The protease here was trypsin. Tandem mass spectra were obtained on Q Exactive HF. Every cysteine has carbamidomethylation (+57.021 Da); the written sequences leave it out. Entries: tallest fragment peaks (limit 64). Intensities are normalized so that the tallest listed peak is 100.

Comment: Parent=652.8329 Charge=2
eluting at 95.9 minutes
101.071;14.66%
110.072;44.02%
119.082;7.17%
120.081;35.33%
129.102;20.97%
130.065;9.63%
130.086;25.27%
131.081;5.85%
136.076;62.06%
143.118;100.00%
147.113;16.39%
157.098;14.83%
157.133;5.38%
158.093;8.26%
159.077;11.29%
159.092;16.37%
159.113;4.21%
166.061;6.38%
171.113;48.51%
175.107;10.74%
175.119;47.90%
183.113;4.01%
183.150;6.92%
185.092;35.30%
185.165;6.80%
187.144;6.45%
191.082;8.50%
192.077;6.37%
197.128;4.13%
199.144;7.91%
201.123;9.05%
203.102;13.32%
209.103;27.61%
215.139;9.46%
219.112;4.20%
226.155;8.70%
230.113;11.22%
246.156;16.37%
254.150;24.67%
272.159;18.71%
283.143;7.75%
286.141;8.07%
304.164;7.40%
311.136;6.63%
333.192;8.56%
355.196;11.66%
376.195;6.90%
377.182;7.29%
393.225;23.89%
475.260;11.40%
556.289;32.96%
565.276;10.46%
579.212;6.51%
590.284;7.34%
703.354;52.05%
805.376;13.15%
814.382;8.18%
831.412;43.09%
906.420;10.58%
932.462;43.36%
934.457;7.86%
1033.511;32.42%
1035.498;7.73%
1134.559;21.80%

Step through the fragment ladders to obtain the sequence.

For the precursor at m/z 652.8329 in charge state 2+, the neutral mass is 1303.651 Da.

The y-ion series, read from the C-terminus, with a start of 19.018 (water plus a proton):
y1 175.119: +156.101 = R
y2 246.156: +71.037 = A
y3 393.225: +147.069 = F
y4 556.289: +163.064 = Y
y5 703.354: +147.065 = F
y6 831.412: +128.058 = Q
y7 932.462: +101.050 = T
y8 1033.511: +101.049 = T
y9 1134.559: +101.048 = T
What remains between the final y ion and the whole peptide (MH+)? 170.10 = a gap, perhaps A + V, or G + L/I

b series, read from the N-terminus, starting from a proton (1.007):
b2 171.113: +170.106 = a gap, perhaps A + V, or G + L/I
b3 272.159: +101.046 = T

What the steps support is <170.106>TTTQFYFAR; they leave the rest open.

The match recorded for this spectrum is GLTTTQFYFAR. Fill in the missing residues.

170.106 = GL (calculated 170.106)
Its calculated mass is 1303.656 Da, and the precursor gives 1303.651.

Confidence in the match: 0.99
Fragment annotation: [(143.12, "a2"), (136.08, "immonium Y"), (703.35, "y5"), (171.11, "b2"), (175.12, "y1"), (932.46, "y7"), (831.41, "y6"), (120.08, "immonium F"), (185.09, "int TT-H2O"), (556.29, "y4"), (1033.51, "y8"), (254.15, "b3-H2O"), (393.23, "y3"), (1134.56, "y9"), (272.16, "b3"), (246.16, "y2"), (101.07, "immonium Q"), (203.10, "int TT"), (355.20, "b4-H2O"), (230.11, "int TQ"), (175.11, "int TT-CO"), (215.14, "int LT"), (158.09, "y1-NH3"), (814.38, "y6-NH3"), (283.14, "int FY-CO"), (377.18, "int TQF"), (376.20, "y3-NH3"), (311.14, "int FY"), (187.14, "int LT-CO"), (219.11, "int FA"), (197.13, "int LT-H2O")]